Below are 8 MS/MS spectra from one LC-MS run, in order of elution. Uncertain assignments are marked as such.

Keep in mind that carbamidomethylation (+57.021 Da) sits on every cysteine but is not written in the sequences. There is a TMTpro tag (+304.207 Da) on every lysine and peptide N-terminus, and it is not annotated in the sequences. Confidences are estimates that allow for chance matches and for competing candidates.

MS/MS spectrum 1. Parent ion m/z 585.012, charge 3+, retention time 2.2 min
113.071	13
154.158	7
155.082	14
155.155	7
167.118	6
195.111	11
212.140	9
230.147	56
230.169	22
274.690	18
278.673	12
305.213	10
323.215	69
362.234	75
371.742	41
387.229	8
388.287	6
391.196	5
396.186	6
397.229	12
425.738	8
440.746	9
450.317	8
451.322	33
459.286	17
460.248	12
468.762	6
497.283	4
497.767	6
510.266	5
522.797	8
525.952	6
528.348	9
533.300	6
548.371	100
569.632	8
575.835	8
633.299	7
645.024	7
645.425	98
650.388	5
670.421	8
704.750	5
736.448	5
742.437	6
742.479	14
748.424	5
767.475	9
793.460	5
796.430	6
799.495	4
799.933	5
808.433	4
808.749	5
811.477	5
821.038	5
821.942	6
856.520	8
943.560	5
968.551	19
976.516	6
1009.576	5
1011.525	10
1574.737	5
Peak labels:
- y1, 451.322
- y2, 548.371
- y2++, 274.690
- y3, 645.425
- y3++, 323.215
- y4, 742.479
- y4++, 371.742
- y5, 799.495
- y6, 856.520
- y7, 943.560
- b1, 362.234
- b2, 459.286
- b5-NH3, 793.460
- b5-NH3++, 397.229
- b6-NH3++, 440.746
- b7-H2O++, 468.762
- b8-H2O++, 497.283
- b8-NH3++, 497.767
- a3, 528.348
- internal GP, 155.082
- internal PP-CO, 167.118
- internal PP, 195.111
- tag ion, 305.213
First choice: GPPPR[Deamidated]SGGPPPK 90%

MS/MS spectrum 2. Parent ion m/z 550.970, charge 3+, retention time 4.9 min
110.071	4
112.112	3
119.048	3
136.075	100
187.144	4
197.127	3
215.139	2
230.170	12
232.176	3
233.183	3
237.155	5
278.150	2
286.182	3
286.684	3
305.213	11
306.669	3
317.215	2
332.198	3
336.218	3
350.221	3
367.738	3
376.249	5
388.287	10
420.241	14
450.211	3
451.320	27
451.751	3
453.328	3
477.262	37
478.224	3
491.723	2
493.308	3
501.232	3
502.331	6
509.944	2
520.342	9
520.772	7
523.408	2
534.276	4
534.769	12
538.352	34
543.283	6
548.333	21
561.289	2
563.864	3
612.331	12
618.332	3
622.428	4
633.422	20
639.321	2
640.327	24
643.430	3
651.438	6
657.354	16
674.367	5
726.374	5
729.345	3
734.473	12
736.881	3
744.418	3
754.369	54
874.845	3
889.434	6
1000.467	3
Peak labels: nothing assigned
First choice: unassigned

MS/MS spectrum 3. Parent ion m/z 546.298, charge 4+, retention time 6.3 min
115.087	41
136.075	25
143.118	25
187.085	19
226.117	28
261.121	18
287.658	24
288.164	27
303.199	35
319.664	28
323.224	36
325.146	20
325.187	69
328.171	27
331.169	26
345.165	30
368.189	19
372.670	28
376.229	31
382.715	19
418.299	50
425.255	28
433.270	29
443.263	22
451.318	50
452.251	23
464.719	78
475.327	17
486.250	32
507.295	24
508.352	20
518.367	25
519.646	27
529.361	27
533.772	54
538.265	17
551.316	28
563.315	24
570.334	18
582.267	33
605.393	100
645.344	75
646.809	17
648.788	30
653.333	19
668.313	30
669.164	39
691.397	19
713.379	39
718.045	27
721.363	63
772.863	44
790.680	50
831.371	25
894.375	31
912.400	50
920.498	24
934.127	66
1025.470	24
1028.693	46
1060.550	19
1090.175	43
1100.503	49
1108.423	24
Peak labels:
- y1, 451.318
- y3, 605.393
- y3++, 303.199
- b1, 452.251
- b6, 912.400
- b7, 1025.470
- y8-NH3++, 570.334
- b6-H2O, 894.375
First choice: M[Oxidation]ADCGGLPQVVQPGK picked at isotope +1 40%

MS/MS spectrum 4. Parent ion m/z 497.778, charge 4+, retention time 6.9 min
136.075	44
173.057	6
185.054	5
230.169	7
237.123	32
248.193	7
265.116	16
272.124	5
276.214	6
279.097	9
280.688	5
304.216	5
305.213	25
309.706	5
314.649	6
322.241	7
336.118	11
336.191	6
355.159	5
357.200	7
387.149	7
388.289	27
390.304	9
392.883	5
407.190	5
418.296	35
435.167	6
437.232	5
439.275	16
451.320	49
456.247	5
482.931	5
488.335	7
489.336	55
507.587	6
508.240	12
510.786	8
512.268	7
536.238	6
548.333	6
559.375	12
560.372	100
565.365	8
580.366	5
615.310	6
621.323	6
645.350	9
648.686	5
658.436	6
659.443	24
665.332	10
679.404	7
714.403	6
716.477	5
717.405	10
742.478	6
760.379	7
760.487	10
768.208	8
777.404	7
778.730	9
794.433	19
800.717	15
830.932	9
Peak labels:
- y1, 451.320
- y2, 565.365
- y3, 679.404
- y4, 794.433
- y9++, 665.332
- b1, 418.296
- b2, 489.336
- b3, 560.372
- b4, 659.443
- b5, 760.487
- y2-NH3, 548.333
- y4-NH3, 777.404
- b5-H2O, 742.478
- a1, 390.304
- internal N[Deamidated]G, 173.057
- internal TY-CO, 237.123
- internal TY, 265.116
- internal N[Deamidated]GV, 272.124
- internal YN[Deamidated], 279.097
- internal YN[Deamidated]G, 336.118
- internal N[Deamidated]GVD, 387.149
- Imm-Y, 136.075
- tag ion, 305.213
First choice: LAAVTYN[Deamidated]GVDNNK 90%

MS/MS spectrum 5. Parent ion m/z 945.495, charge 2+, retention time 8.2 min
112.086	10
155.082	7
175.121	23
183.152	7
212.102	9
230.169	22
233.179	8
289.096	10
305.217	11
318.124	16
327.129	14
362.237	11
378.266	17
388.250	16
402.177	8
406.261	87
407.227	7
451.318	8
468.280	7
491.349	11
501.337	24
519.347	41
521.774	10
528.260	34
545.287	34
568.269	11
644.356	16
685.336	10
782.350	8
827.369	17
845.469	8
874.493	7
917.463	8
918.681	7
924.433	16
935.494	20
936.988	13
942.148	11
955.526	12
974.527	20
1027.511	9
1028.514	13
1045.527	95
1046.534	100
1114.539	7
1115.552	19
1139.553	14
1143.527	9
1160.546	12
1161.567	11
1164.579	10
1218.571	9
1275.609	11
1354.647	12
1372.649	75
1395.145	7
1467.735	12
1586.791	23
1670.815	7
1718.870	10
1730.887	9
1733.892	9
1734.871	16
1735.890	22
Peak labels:
- y1, 175.121
- y4, 545.287
- y5, 644.356
- y7, 917.463
- y8, 1045.527
- y9, 1160.546
- b1, 406.261
- b2, 519.347
- b6, 845.469
- y2-NH3, 318.124
- y4-NH3, 528.260
- y9-NH3, 1143.527
- b2-H2O, 501.337
- b7-H2O, 955.526
- b8-H2O, 1115.552
- a1, 378.266
- a2, 491.349
- precursor-NH3++, 936.988
- internal PG, 155.082
- internal PGG, 212.102
- internal QC, 289.096
- internal PGGN[Deamidated], 327.129
- Imm-R-NH3, 112.086
- tag ion, 305.217
- y8 13C, 1046.534
First choice: TLPGGN[Deamidated]QCIVPICR 99%

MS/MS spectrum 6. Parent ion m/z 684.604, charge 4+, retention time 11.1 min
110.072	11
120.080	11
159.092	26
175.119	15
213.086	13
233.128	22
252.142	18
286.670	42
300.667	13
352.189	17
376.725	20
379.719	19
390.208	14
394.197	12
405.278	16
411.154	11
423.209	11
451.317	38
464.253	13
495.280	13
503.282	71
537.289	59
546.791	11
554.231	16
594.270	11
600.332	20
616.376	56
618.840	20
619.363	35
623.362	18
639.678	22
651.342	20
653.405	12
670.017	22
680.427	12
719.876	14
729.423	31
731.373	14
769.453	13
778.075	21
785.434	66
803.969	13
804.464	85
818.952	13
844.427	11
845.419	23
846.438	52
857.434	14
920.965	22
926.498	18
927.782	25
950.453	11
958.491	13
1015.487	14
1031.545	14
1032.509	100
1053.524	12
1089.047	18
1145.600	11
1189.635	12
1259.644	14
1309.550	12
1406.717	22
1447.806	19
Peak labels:
- y1, 451.317
- y3, 729.423
- y5++, 495.280
- b5, 926.498
- b6++, 537.289
- b8++, 651.342
- Imm-H, 110.072
- Imm-F, 120.080
First choice: NHIEQFLDTNETPYFMK 60%

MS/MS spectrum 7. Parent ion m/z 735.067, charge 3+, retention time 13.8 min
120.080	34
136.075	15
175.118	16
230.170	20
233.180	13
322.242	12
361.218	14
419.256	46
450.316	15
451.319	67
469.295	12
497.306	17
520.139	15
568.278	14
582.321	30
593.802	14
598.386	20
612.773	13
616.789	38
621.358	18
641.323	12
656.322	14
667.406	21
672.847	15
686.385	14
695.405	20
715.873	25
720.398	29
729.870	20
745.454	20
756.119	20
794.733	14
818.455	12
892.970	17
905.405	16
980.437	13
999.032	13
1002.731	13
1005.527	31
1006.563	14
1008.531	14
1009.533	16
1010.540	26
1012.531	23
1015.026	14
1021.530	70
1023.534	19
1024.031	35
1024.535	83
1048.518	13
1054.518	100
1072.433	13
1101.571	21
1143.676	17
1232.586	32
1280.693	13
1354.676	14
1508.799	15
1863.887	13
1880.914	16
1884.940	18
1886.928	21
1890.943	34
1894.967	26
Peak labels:
- y1, 451.319
- y2, 598.386
- y3, 745.454
- y7, 1143.676
- y8, 1280.693
- y10, 1508.799
- y12++, 892.970
- b1, 419.256
- b2, 582.321
- b3, 695.405
- b8, 1232.586
- a3, 667.406
- Imm-F, 120.080
- Imm-Y, 136.075
First choice: NYIVEDGDIIFFK with a sodium ion in place of a proton (+21.982 Da); the site is not settled 90%

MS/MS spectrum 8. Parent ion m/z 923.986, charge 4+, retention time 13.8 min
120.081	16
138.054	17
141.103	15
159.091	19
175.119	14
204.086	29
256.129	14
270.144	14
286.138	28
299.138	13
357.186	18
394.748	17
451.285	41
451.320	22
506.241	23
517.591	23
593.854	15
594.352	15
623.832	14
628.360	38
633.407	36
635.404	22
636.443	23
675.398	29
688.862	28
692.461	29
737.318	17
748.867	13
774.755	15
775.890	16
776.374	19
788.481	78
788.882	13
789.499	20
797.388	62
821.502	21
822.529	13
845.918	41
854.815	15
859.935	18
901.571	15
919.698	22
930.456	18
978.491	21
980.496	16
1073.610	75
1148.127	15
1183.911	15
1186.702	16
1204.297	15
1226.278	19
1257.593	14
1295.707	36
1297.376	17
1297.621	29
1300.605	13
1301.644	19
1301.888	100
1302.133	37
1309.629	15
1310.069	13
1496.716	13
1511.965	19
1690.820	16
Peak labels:
- y1, 175.119
- y10, 1300.605
- y12, 1496.716
- y12++, 748.867
- y13++, 797.388
- y14, 1690.820
- y14++, 845.918
- y17++, 980.496
- b4, 675.398
- b5, 788.481
- b6, 901.571
- b8, 1073.610
- b9, 1186.702
- y13-NH3++, 788.882
- y24-NH3++, 1301.644
- internal TPA, 270.144
- internal IGD, 286.138
- Imm-W, 159.091
First choice: EALGIIGDISTATVSTPAPPPVDDSWIQ[Deamidated]HSRR picked at isotope +1 80%

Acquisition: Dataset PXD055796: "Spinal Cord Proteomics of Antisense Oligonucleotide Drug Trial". Sample from Homo sapiens. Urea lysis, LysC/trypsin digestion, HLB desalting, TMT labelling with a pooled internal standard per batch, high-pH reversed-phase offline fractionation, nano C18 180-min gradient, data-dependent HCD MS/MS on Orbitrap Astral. The peptides result from digestion with trypsin. Which instrument and fragmentation? Orbitrap Astral and HCD.